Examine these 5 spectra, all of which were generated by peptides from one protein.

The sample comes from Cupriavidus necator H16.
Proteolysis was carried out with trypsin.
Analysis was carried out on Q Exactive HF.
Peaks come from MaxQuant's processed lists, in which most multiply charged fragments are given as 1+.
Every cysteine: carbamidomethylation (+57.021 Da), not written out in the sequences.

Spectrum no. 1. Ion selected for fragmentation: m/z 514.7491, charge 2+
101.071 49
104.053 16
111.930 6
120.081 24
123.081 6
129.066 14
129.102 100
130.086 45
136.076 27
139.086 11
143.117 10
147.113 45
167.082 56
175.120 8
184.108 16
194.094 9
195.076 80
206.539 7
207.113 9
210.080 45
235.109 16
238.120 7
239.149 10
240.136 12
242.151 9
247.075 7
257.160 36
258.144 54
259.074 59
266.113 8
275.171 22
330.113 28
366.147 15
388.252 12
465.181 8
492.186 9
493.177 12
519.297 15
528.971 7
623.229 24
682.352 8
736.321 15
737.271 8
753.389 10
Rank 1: QM(+15.99)AYMIQK [very high]
Explained peaks: 101.071 is a1; 104.053 is imm M; 129.102 is y1-H2O; 130.086 is y1-NH3; 136.076 is imm Y; 147.113 is y1; 242.151 is int. IQ; 257.160 is y2-H2O; 258.144 is y2-NH3; 259.074 is b2-NH3; 275.171 is y2; 330.113 is b3-NH3; 366.147 is int. AYM; 388.252 is y3; 492.186 is b4-H2O; 493.177 is b4-NH3; 519.297 is y4; 623.229 is b5-H2O; 682.352 is y5; 736.321 is b6-H2O; 753.389 is y6

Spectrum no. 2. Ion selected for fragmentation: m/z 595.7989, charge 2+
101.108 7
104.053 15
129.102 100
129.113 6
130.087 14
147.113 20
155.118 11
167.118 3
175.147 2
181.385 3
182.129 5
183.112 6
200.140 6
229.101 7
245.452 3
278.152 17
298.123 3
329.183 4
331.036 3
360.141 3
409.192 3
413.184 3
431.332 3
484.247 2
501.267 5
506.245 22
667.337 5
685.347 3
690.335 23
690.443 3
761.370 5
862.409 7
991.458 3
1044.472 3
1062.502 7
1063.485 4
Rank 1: KAETAPSPMMK [very high]
Explained peaks: 101.108 is a1; 104.053 is imm M; 129.102 is y1-H2O; 130.087 is y1-NH3; 147.113 is y1; 182.129 is b2-H2O; 183.112 is b2-NH3; 200.140 is b2; 229.101 is int. PM; 278.152 is y2; 329.183 is b3; 360.141 is int. PMM; 409.192 is y3; 413.184 is int. PSPM; 484.247 is b5-NH3; 501.267 is b5; 506.245 is y4; 667.337 is b7-H2O; 685.347 is b7; 690.335 is y6; 761.370 is y7; 862.409 is y8; 991.458 is y9; 1044.472 is b10; 1062.502 is y10

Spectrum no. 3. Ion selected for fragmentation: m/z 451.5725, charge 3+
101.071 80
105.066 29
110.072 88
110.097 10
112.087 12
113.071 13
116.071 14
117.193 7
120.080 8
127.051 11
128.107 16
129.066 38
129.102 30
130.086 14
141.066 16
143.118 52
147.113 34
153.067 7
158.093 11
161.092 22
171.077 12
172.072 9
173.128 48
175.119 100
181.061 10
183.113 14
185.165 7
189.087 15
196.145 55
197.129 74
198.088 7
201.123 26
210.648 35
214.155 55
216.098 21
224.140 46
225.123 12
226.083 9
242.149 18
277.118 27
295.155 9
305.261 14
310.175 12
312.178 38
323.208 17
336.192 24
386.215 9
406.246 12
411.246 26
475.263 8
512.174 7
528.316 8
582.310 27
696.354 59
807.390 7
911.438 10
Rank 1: QLVTSQNGNVHR [very high]
Explained peaks: 101.071 is a1; 110.072 is imm H; 112.087 is imm R-NH3; 158.093 is y1-NH3; 161.092 is int. TS-CO; 171.077 is int. TS-H2O; 172.072 is int. NG; 173.128 is int. VT-CO; 175.119 is y1; 183.113 is int. VT-H2O; 189.087 is int. TS; 198.088 is int. SQ-H2O; 201.123 is int. VT; 214.155 is a2; 216.098 is int. SQ; 224.140 is b2-H2O; 225.123 is b2-NH3; 242.149 is b2; 295.155 is y2-NH3; 312.178 is y2; 323.208 is b3-H2O; 411.246 is y3; 582.310 is y5; 696.354 is y6; 807.390 is y7-NH3; 911.438 is y8

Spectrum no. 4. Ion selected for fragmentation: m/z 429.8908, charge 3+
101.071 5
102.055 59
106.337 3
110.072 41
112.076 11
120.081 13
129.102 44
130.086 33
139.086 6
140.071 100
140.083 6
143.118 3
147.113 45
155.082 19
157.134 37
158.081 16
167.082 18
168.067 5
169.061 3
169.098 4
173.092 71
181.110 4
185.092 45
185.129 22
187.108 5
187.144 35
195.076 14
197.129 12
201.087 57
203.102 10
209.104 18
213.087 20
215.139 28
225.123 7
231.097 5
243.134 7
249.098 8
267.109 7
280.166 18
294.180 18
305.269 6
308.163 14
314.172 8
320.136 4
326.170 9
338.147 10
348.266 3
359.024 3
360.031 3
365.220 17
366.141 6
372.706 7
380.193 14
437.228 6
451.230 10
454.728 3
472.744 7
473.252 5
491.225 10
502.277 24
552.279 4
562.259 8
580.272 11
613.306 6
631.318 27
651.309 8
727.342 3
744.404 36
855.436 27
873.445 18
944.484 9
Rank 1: ETLAELEHAFK [very high]
Explained peaks: 102.055 is a1; 110.072 is imm H; 120.081 is imm F; 129.102 is y1-H2O; 130.086 is y1-NH3; 147.113 is y1; 203.102 is a2; 213.087 is b2-H2O; 231.097 is b2; 294.180 is y2; 314.172 is int. LAE; 320.136 is int. EHA-H2O; 326.170 is b3-H2O; 338.147 is int. EHA; 365.220 is y3; 372.706 is y6^2; 380.193 is int. LEH; 437.228 is y7^2; 451.230 is int. LEHA; 472.744 is y8^2; 502.277 is y4; 613.306 is y5-H2O; 631.318 is y5; 744.404 is y6; 855.436 is y7-H2O; 873.445 is y7; 944.484 is y8

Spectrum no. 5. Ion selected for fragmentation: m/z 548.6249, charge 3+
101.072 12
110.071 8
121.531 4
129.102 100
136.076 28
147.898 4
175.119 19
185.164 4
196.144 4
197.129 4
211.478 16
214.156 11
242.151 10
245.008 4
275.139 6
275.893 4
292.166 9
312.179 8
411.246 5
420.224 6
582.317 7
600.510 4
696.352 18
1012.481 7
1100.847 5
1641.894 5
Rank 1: YKQLVTSQNGNVHR [very high]
Explained peaks: 101.072 is imm Q; 110.071 is imm H; 136.076 is imm Y; 175.119 is y1; 275.139 is b2-NH3; 292.166 is b2; 312.179 is y2; 411.246 is y3; 420.224 is b3; 582.317 is y5; 696.352 is y6; 1012.481 is y9

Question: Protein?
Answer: Small ribosomal subunit protein bS6 (rpsF, Q0K9E5).

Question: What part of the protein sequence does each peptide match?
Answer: YKQLVTSQNGNVHR (25-38), QLVTSQNGNVHR (27-38), QMAYMIQK (46-53), ETLAELEHAFK (69-79), KAETAPSPMMK (94-104).

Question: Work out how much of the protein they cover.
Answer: Coverage 35% (44/124 residues).